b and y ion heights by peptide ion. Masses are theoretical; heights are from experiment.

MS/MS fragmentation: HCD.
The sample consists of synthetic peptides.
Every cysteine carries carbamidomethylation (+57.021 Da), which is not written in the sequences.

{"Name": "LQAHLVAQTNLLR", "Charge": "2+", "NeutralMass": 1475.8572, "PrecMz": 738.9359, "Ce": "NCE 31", "peak_list": [[175.119, 0.14, "y1"], [242.150, 0.21, "b2"], [288.203, 0.04, "y2"], [313.187, 0.08, "b3"], [401.287, 0.02, "y3"], [450.246, 0.28, "b4"], [515.330, 0.04, "y4"], [538.796, 0.01, "b10²⁺"], [563.330, 0.25, "b5"], [582.846, 0.33, "y10²⁺"], [616.378, 0.07, "y5"], [618.365, 0.19, "y11²⁺"], [662.398, 0.14, "b6"], [682.394, 0.03, "y12²⁺"], [733.436, 0.04, "b7"], [744.436, 0.14, "y6"], [815.473, 0.67, "y7"], [861.494, 0.02, "b8"], [914.542, 1.00, "y8"], [962.542, 0.01, "b9"], [1027.626, 0.74, "y9"], [1164.685, 0.21, "y10"], [1189.669, 0.03, "b11"], [1235.722, 0.25, "y11"]]}

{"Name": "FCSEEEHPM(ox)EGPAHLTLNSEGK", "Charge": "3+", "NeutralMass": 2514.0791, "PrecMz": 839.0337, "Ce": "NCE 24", "peak_list": [[147.113, 0.03, "y1"], [204.134, 0.17, "y2"], [308.106, 0.35, "b2"], [333.177, 0.02, "y3"], [395.138, 0.04, "b3"], [420.209, 0.03, "y4"], [499.767, 0.11, "y9²⁺"], [524.181, 0.02, "b4"], [534.252, 0.05, "y5"], [583.812, 0.05, "y11²⁺"], [612.323, 0.24, "y12²⁺"], [647.336, 0.03, "y6"], [653.224, 0.03, "b5"], [676.844, 0.02, "y13²⁺"], [748.384, 0.19, "y7"], [782.266, 0.05, "b6"], [798.888, 0.47, "y15²⁺"], [827.817, 0.14, "b14²⁺"], [861.468, 0.17, "y8"], [867.417, 0.22, "y16²⁺"], [884.359, 0.09, "b15²⁺"], [919.325, 0.21, "b7"], [931.939, 0.11, "y17²⁺"], [934.883, 0.03, "b16²⁺"], [991.425, 0.02, "b17²⁺"], [996.460, 0.14, "y18²⁺"], [998.527, 0.07, "y9"], [1048.446, 0.02, "b18²⁺"], [1060.981, 0.12, "y19²⁺"], [1104.497, 1.00, "y20²⁺"], [1156.483, 0.15, "b20²⁺"], [1166.616, 0.02, "y11"], [1184.513, 0.07, "y21²⁺"], [1184.994, 0.10, "b21²⁺"], [1223.638, 0.02, "y12"], [1292.456, 0.07, "b10"], [1517.567, 0.03, "b13"], [1596.769, 0.03, "y15"]]}

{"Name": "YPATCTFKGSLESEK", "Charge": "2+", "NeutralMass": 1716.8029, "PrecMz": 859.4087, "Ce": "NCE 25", "peak_list": [[147.113, 0.30, "y1"], [261.123, 0.26, "b2"], [363.187, 0.30, "y3"], [433.208, 0.28, "b4"], [693.832, 0.40, "y12²⁺"], [729.351, 0.45, "y13²⁺"], [749.368, 0.35, "y7"], [777.877, 1.00, "y14²⁺"], [786.356, 0.23, "b14²⁺"], [1285.609, 0.24, "y11"], [1355.630, 0.24, "b12"], [1386.657, 0.21, "y12"], [1457.694, 0.33, "y13"], [1571.705, 0.25, "b14"]]}

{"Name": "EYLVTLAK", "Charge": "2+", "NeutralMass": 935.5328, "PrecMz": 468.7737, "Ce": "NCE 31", "peak_list": [[147.113, 0.16, "y1"], [218.150, 0.44, "y2"], [266.179, 0.01, "y5²⁺"], [293.113, 0.11, "b2"], [322.721, 0.02, "y6²⁺"], [331.234, 0.22, "y3"], [404.252, 0.01, "y7²⁺"], [406.197, 0.01, "b3"], [432.282, 1.00, "y4"], [531.350, 0.66, "y5"], [644.434, 0.41, "y6"], [807.497, 0.02, "y7"]]}

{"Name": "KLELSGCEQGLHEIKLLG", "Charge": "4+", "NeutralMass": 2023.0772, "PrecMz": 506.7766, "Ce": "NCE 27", "peak_list": [[189.123, 0.11, "y2"], [242.186, 0.08, "b2"], [286.176, 0.07, "b5²⁺"], [302.207, 0.04, "y3"], [314.687, 0.02, "b6²⁺"], [327.203, 0.01, "y9³⁺"], [369.889, 0.01, "y10³⁺"], [371.229, 0.29, "b3"], [394.702, 0.03, "b7²⁺"], [405.248, 0.11, "y7²⁺"], [412.903, 0.02, "y11³⁺"], [430.302, 0.06, "y4"], [459.223, 0.02, "b8²⁺"], [461.790, 0.04, "y8²⁺"], [466.247, 0.33, "y12³⁺"], [484.313, 0.55, "b4"], [485.254, 0.12, "y13³⁺"], [490.300, 0.47, "y9²⁺"], [514.264, 0.15, "y14³⁺"], [543.386, 0.04, "y5"], [551.959, 0.02, "y15³⁺"], [554.330, 0.48, "y10²⁺"], [571.345, 0.24, "b5"], [618.851, 1.00, "y11²⁺"], [628.366, 0.34, "b6"], [672.429, 0.04, "y6"], [676.835, 0.02, "b12²⁺"], [698.866, 0.33, "y12²⁺"], [727.377, 0.36, "y13²⁺"], [770.893, 0.07, "y14²⁺"], [788.397, 0.14, "b7"], [809.488, 0.04, "y7"], [917.440, 0.04, "b8"], [979.594, 0.02, "y9"]]}

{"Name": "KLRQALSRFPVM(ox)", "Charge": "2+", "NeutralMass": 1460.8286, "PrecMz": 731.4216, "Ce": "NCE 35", "peak_list": [[166.053, 1.00, "y1"], [242.186, 0.10, "b2"], [265.122, 0.13, "y2"], [362.174, 0.43, "y3"], [398.287, 0.57, "b3"], [477.304, 1.00, "b8²⁺"], [509.243, 0.16, "y4"], [526.346, 0.13, "b4"], [550.838, 0.41, "b9²⁺"], [597.383, 0.06, "b5"], [599.364, 0.18, "b10²⁺"], [610.832, 0.12, "y10²⁺"], [648.899, 0.74, "b11²⁺"], [667.374, 0.36, "y11²⁺"], [710.467, 0.09, "b6"], [752.376, 0.07, "y6"], [797.499, 0.06, "b7"], [865.460, 0.09, "y7"], [953.600, 0.04, "b8"], [1064.556, 0.18, "y9"]]}

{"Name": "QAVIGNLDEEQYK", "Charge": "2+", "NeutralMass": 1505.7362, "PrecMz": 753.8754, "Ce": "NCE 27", "peak_list": [[147.113, 0.06, "y1"], [200.103, 0.42, "b2"], [299.171, 0.77, "b3"], [310.176, 0.12, "y2"], [412.255, 0.09, "b4"], [438.235, 0.09, "y3"], [469.277, 0.02, "b5"], [519.741, 0.01, "y8²⁺"], [548.251, 0.01, "y9²⁺"], [567.277, 0.10, "y4"], [583.320, 0.01, "b6"], [604.793, 0.13, "y10²⁺"], [654.328, 0.04, "y11²⁺"], [689.846, 0.01, "y12²⁺"], [696.320, 0.13, "y5"], [811.347, 0.26, "y6"], [924.431, 0.17, "y7"], [940.473, 0.01, "b9"], [1038.474, 0.18, "y8"], [1069.516, 0.01, "b10"], [1095.495, 1.00, "y9"], [1197.575, 0.01, "b11"], [1208.579, 0.59, "y10"], [1307.648, 0.22, "y11"], [1360.638, 0.01, "b12"], [1378.685, 0.03, "y12"]]}

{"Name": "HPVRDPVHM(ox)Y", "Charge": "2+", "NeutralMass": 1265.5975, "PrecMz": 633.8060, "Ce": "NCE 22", "peak_list": [[235.119, 0.17, "b2"], [329.117, 0.13, "y2"], [466.175, 0.16, "y3"], [469.751, 0.17, "b8²⁺"], [543.269, 0.45, "b9²⁺"], [565.277, 1.00, "y9²⁺"], [605.315, 0.49, "b5"], [662.297, 0.27, "y5"], [801.437, 0.12, "b7"], [938.495, 0.15, "b8"], [1032.493, 0.26, "y8"], [1129.546, 0.18, "y9"]]}

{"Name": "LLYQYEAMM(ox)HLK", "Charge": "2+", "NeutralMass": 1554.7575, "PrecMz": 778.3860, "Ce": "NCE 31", "peak_list": [[147.113, 0.12, "y1"], [227.175, 0.86, "b2"], [260.197, 0.13, "y2"], [390.239, 0.17, "b3"], [397.256, 0.23, "y3"], [518.297, 0.12, "b4"], [544.291, 0.14, "y4"], [583.770, 0.04, "y9²⁺"], [665.302, 0.34, "y10²⁺"], [675.332, 0.16, "y5"], [721.844, 0.11, "y11²⁺"], [746.369, 0.46, "y6"], [875.411, 0.55, "y7"], [1038.475, 1.00, "y8"], [1166.533, 0.26, "y9"], [1329.597, 0.28, "y10"]]}

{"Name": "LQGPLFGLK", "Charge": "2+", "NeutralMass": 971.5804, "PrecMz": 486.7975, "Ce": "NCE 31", "peak_list": [[147.113, 0.06, "y1"], [242.150, 0.31, "b2"], [260.197, 0.02, "y2"], [299.171, 0.05, "b3"], [317.218, 0.11, "y3"], [337.715, 0.03, "y6²⁺"], [366.226, 0.01, "y7²⁺"], [430.255, 0.03, "y8²⁺"], [464.287, 0.12, "y4"], [577.371, 0.02, "y5"], [674.424, 0.09, "y6"], [731.445, 1.00, "y7"], [859.504, 0.09, "y8"]]}

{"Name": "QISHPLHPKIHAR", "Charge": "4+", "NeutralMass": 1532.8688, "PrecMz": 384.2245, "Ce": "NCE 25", "peak_list": [[175.119, 0.08, "y1"], [192.111, 0.12, "y3²⁺"], [241.154, 0.03, "y6³⁺"], [246.156, 0.10, "y2"], [248.653, 0.08, "y4²⁺"], [282.150, 0.03, "b5²⁺"], [286.840, 0.06, "y7³⁺"], [312.701, 0.04, "y5²⁺"], [356.886, 0.68, "y9³⁺"], [361.227, 1.00, "y6²⁺"], [383.215, 0.24, "y3"], [402.572, 0.14, "y10³⁺"], [429.756, 0.46, "y7²⁺"], [431.583, 0.23, "y11³⁺"], [469.277, 0.07, "y12³⁺"], [486.299, 0.04, "y8²⁺"], [496.299, 0.31, "y4"], [534.825, 0.72, "y9²⁺"], [624.394, 0.09, "y5"], [721.447, 0.28, "y6"], [858.506, 0.03, "y7"]]}

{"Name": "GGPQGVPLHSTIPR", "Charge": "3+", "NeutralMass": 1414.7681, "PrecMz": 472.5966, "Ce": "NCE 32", "peak_list": [[115.050, 0.05, "b2"], [175.119, 0.42, "y1"], [212.103, 0.15, "b3"], [272.172, 0.35, "y2"], [355.701, 0.41, "y6²⁺"], [460.769, 1.00, "y8²⁺"], [486.303, 0.13, "y4"], [510.303, 0.13, "y9²⁺"], [538.814, 0.36, "y10²⁺"], [573.336, 0.53, "y5"], [602.844, 0.15, "y11²⁺"], [710.394, 0.21, "y6"], [920.531, 0.16, "y8"]]}

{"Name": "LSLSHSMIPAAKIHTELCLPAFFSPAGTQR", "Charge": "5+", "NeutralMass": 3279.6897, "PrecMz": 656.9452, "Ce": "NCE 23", "peak_list": [[175.119, 0.02, "y1"], [201.123, 0.04, "b2"], [315.172, 0.96, "y6²⁺"], [358.688, 0.28, "y7²⁺"], [378.689, 0.01, "b7²⁺"], [404.225, 0.02, "y3"], [432.222, 0.05, "y8²⁺"], [435.231, 0.03, "b8²⁺"], [461.247, 0.22, "y4"], [483.758, 0.01, "b9²⁺"], [505.756, 0.02, "y9²⁺"], [519.276, 0.01, "b10²⁺"], [532.284, 0.17, "y5"], [538.298, 0.03, "b5"], [554.795, 0.02, "b11²⁺"], [572.975, 0.01, "b16³⁺"], [589.801, 0.02, "y11²⁺"], [618.842, 0.01, "b12²⁺"], [625.330, 0.03, "b6"], [629.337, 1.00, "y6"], [646.343, 0.02, "y12²⁺"], [664.013, 0.06, "b18³⁺"], [701.708, 0.20, "b19³⁺"], [716.369, 0.31, "y7"], [734.059, 0.09, "b20³⁺"], [756.371, 0.04, "b7"], [757.738, 0.60, "b21³⁺"], [794.437, 0.03, "b15²⁺"], [804.755, 0.02, "y22³⁺"], [806.761, 0.28, "b22³⁺"], [855.783, 0.06, "b23³⁺"], [863.437, 0.10, "y8"], [869.455, 0.09, "b8"], [884.794, 0.03, "b24³⁺"], [995.516, 0.03, "b18²⁺"], [1052.058, 0.14, "b19²⁺"], [1136.103, 0.08, "b21²⁺"], [1209.637, 0.02, "b22²⁺"]]}

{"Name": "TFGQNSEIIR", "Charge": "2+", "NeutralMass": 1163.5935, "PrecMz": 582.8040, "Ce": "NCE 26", "peak_list": [[175.119, 0.07, "y1"], [249.123, 0.32, "b2"], [288.203, 0.06, "y2"], [306.145, 0.05, "b3"], [366.206, 0.01, "y6²⁺"], [401.287, 0.05, "y3"], [430.235, 0.03, "y7²⁺"], [434.203, 0.03, "b4"], [458.746, 0.04, "y8²⁺"], [530.330, 0.06, "y4"], [532.280, 0.13, "y9²⁺"], [548.246, 0.02, "b5"], [617.362, 0.12, "y5"], [635.278, 0.01, "b6"], [731.405, 0.27, "y6"], [764.321, 0.01, "b7"], [859.463, 0.09, "y7"], [877.405, 0.01, "b8"], [916.485, 1.00, "y8"], [990.489, 0.01, "b9"], [1063.553, 0.02, "y9"]]}